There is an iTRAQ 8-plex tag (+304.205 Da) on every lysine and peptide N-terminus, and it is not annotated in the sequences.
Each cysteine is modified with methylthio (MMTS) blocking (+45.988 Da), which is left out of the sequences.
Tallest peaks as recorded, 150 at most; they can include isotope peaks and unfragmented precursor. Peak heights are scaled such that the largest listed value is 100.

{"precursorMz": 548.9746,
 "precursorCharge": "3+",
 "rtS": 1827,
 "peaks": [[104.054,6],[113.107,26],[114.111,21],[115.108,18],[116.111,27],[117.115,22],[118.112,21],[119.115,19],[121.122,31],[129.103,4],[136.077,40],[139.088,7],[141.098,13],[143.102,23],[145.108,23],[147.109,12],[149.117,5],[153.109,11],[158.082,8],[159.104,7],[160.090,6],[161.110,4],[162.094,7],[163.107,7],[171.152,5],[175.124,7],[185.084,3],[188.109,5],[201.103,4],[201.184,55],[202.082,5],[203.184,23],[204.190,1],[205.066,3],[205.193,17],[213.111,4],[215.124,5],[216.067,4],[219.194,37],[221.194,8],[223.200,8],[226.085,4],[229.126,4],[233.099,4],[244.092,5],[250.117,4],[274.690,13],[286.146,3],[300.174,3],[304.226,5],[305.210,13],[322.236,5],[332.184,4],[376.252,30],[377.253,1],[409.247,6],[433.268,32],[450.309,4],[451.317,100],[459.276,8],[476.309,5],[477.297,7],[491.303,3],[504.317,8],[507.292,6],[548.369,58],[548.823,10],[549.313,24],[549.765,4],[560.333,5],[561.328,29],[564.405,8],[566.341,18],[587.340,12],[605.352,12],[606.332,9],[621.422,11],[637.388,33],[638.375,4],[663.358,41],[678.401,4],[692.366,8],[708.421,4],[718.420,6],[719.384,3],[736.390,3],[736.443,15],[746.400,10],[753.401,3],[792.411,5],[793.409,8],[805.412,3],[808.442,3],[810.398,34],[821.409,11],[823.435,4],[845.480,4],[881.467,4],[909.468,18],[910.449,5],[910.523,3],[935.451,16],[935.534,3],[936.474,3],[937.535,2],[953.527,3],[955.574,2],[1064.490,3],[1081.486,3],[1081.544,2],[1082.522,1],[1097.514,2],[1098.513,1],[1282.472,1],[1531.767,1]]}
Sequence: ATEGM[Oxidation]VVADK
Match confidence: high
Modified residues: oxidation on M5
Chemical formula: C56[13C]14H121N17[15N]2O23S
Share of listed intensity explained: 40%
Bonds covered: 9 of 9
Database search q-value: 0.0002
Protein's organism: Homo sapiens
Observed mass: 1643.902 Da
Order not shown by the fragments: none
Fragment ions: 451.317 y1, 663.358 b4, 810.398 b5, 637.388 y3, 121.122 reporter, 376.252 b1, 116.111 reporter, 113.107 reporter, 117.115 reporter, 114.111 reporter, 118.112 reporter, 119.115 reporter, 909.468 b6, 566.341 y2, 115.108 reporter, 736.443 y4, 305.210 whole tag, 746.400 b5-CH4SO, 606.332 b3, 477.297 b2, 104.054 Imm-M, 881.467 a6, 377.253 b1 13C

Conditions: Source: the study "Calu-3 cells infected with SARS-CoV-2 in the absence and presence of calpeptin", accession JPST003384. Origin (species): Homo sapiens. Sample conditions: strain: Calu-3; material: cells. Protease: trypsin. MS instrument: TripleTOF 5600.